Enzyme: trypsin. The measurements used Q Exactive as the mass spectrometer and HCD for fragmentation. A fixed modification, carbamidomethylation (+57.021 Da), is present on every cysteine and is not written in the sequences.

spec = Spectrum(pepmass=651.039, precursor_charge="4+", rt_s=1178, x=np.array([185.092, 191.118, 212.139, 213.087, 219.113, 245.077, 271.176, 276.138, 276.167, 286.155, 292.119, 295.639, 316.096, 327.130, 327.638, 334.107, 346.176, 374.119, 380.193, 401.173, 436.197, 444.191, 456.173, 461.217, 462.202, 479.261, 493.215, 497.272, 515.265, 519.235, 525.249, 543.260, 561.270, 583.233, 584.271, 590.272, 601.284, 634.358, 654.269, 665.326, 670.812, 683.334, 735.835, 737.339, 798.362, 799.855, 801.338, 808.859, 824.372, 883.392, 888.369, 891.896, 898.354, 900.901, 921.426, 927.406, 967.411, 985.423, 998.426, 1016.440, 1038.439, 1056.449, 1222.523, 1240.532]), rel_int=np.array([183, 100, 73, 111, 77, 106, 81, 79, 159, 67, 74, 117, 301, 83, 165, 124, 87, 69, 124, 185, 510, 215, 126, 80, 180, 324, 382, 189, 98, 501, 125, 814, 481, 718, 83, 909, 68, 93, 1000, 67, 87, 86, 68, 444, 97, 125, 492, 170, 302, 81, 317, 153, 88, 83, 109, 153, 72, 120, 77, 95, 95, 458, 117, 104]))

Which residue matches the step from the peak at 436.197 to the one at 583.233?
They sit 147.036 apart, and that matches methionine (M) with oxidation (residue mass 147.035).

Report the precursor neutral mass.
Take the m/z, subtract 1.00728, multiply what remains by 4, and you get 2600.127 Da.

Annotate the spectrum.
276.167 (y_2 +TR) | 436.197 (y_3 +C) | 583.233 (y_4 +M(+15.99)) | 292.119 (y_4²⁺) | 654.269 (y_5 +A) | 327.638 (y_5²⁺) | 801.338 (y_6 +F) | 401.173 (y_6²⁺) | 888.369 (y_7 +S) | 985.423 (y_8 +P) | 493.215 (y_8²⁺) | 334.107 (b_3 +EGM(+15.99)) | 462.202 (b_4 +K) | 561.270 (b_5 +V) | 1016.440 (b_9) | 808.859 (b_14²⁺) | 900.901 (b_16²⁺ +PS) | 519.235 (y_4-CH4SO) | 590.272 (y_5-CH4SO) | 295.639 (y_5-CH4SO²⁺) | 737.339 (y_6-CH4SO) | 824.372 (y_7-CH4SO) | 921.426 (y_8-CH4SO) | 967.411 (y_8-H2O) | 461.217 (y_8-CH4SO²⁺) | 316.096 (b_3-H2O) | 497.272 (b_5-CH4SO) | 543.260 (b_5-H2O) | 998.426 (b_9-H2O) | 670.812 (b_12-H2O²⁺) | 799.855 (b_14-H2O²⁺) | 891.896 (b_16-H2O²⁺) | 185.092 (int(PS)) | 191.118 (int(FA-CO)) | 213.087 (int(PD)) | 219.113 (int(FA)) | 245.077 (int(DE)) | 276.138 (int(M(+15.99)K)) | 327.130 (int(PDN)) | 374.119 (int(DEE)) | 456.173 (int(PDNE)) | 584.271 (int(PDNEK)) | 683.334 (int(PDNEKV))

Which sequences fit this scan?
EGM(+15.99)KVPDNEKVDEEPSFAM(+15.99)CTR
Estimated confidence: high
Runners-up: none found